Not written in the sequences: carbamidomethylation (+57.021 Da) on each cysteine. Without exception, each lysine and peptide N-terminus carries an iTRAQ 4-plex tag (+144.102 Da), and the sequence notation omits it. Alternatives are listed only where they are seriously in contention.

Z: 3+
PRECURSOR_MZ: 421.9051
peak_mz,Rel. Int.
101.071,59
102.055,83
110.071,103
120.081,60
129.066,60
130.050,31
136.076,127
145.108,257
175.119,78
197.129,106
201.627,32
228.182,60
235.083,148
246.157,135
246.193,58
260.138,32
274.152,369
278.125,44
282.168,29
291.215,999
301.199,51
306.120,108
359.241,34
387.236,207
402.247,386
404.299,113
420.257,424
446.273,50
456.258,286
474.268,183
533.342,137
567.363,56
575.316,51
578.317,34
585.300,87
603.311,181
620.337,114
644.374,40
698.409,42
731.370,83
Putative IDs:
1) ELSEQIEK (confident, 99%)
Monoisotopic mass: 1262.6962 Da; Error: -2.1 ppm; Matched intensity: 74%; Bond coverage: 7 of 7; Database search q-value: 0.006; Stretches of unproven order: none
Explained peaks: 291.215 = y1, 420.257 = y2, 402.247 = y2-H2O, 274.152 = b1, 456.258 = b3-H2O, 145.108 = tag ion, 387.236 = b2, 474.268 = b3, 603.311 = b4, 533.342 = y3, 246.157 = a1, 585.300 = b4-H2O, 102.055 = imm(E), 731.370 = b5, 101.071 = imm(Q), 575.316 = a4, 446.273 = a3, 644.374 = y4-NH3, 359.241 = a2, 201.627 = y2-H2O^2

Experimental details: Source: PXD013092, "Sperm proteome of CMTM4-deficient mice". Sample species: Mus musculus. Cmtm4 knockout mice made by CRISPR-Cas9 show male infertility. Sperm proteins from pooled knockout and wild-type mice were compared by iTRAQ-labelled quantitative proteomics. The sample: material: sperm; itraq mix: Cmtm4 knockout and wild type. The proteins had been digested by trypsin. Acquired on Q Exactive.